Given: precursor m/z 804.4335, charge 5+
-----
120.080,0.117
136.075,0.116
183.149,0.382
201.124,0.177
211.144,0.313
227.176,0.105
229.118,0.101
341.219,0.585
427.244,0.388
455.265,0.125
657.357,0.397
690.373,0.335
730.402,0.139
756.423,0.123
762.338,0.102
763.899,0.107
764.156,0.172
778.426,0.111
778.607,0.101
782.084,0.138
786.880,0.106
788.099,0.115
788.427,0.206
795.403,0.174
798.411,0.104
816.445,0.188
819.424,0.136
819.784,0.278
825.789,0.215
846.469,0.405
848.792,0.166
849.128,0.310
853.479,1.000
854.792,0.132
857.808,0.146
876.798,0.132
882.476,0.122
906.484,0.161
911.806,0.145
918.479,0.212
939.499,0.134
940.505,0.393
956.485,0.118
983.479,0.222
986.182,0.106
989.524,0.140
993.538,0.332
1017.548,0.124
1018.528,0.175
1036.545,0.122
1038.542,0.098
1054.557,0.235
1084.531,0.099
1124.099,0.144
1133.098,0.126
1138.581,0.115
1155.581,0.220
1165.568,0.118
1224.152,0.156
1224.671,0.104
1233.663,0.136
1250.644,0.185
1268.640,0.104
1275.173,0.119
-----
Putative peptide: IPPIEIDLQHVHVVGRPTADISSLSTSTNSPVTTNPPK
Assignment confidence: high
Modified residues: none | Theoretical neutral mass: 4017.1171 Da | Error: +3.5 ppm | Matched intensity: 39% | Species: Toxoplasma gondii | Measured neutral mass: 4017.131 Da
Ions assigned: 183.149 [a2] | 211.144 [b2] | 341.219 [y3] | 427.244 [y8²⁺] | 455.265 [y4] | 657.357 [y6] | 756.423 [y7] | 763.899 [y15-NH3²⁺] | 778.426 [b7] | 825.789 [b23³⁺] | 853.479 [y8] | 940.505 [y9] | 1036.545 [y10-H2O] | 1054.557 [y10] | 1138.581 [y11-NH3] | 1155.581 [y11]

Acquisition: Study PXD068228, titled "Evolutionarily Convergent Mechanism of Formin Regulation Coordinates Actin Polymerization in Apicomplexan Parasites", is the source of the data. organism=Toxoplasma gondii ME49. Sample conditions: strain: ME49; extract: in-gel tryptic digest. The proteins were cleaved with trypsin. Recorded on Orbitrap Eclipse.